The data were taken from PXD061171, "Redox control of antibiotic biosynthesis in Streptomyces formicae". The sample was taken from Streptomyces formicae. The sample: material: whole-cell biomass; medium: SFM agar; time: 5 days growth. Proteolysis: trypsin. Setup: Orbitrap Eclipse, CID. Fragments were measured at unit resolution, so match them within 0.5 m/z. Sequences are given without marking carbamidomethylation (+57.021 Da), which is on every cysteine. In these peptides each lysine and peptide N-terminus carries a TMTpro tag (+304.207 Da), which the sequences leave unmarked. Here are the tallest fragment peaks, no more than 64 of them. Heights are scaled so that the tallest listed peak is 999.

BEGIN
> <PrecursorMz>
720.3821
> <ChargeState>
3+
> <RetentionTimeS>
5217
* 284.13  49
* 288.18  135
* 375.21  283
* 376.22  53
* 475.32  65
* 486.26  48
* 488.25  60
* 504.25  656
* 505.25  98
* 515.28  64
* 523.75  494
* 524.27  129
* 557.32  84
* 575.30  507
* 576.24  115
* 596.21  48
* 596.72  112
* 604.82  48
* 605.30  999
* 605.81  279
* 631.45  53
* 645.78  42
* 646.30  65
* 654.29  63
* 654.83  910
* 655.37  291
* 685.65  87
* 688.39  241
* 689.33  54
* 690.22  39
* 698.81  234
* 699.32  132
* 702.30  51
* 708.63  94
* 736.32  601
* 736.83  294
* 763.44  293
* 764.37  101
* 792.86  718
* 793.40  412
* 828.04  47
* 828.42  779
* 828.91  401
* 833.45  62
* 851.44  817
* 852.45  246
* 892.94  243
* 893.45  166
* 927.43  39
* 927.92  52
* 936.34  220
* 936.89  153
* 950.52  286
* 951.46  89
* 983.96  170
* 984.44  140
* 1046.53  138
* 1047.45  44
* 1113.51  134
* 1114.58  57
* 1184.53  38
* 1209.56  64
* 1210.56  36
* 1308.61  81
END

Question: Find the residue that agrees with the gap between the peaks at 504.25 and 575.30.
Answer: Gap of 71.05 observed, consistent with residue mass 71.04 for alanine (A).

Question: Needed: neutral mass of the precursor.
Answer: 2158.124 Da, the result of (m/z minus 1.00728) times 3.

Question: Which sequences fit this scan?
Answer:
1. AVSSNPDAYVYLAESIR - 99%

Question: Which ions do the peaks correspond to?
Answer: {"288.18": "y2 +IR", "375.21": "y3 +S", "504.25": "y4 +E", "575.30": "y5 +A", "688.39": "y6 +L", "851.44": "y7 +Y", "950.52": "y8 +V", "1113.51": "y9 +Y", "1184.53": "y10 +A", "698.81": "y12^2+ +PD", "475.32": "b2 +AV", "763.44": "b5 +SSN", "488.25": "b7^2+ +PD", "1046.53": "b8 +A", "523.75": "b8^2+", "1209.56": "b9 +Y", "605.30": "b9^2+", "1308.61": "b10 +V", "654.83": "b10^2+", "736.32": "b11^2+ +Y", "792.86": "b12^2+ +L", "828.42": "b13^2+ +A", "893.45": "b14^2+ +E", "936.34": "b15^2+ +S", "486.26": "y4-H2O", "833.45": "y7-H2O", "631.45": "b4-H2O", "596.21": "b9-H2O^2+", "645.78": "b10-H2O^2+", "927.43": "b15-H2O^2+", "983.96": "b16-H2O^2+", "557.32": "y9^2+ or y5-H2O", "505.25": "y4 isotope", "576.24": "y5 isotope", "689.33": "y6 isotope", "764.37": "b5 isotope", "852.45": "y7 isotope", "951.46": "y8 isotope", "1047.45": "b8 isotope", "1114.58": "y9 isotope", "1210.56": "b9 isotope"}

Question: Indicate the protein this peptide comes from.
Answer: Demethylmenaquinone methyltransferase (menG, A0A291QDY9), residues 176 to 192.

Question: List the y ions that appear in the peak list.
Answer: y2, y3, y4, y5, y6, y7, y8, y9, y10 and y12.

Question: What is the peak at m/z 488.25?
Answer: m/z 488.25, ion b7^2+, the first 7 residues (AVSSNPD), charge 2+.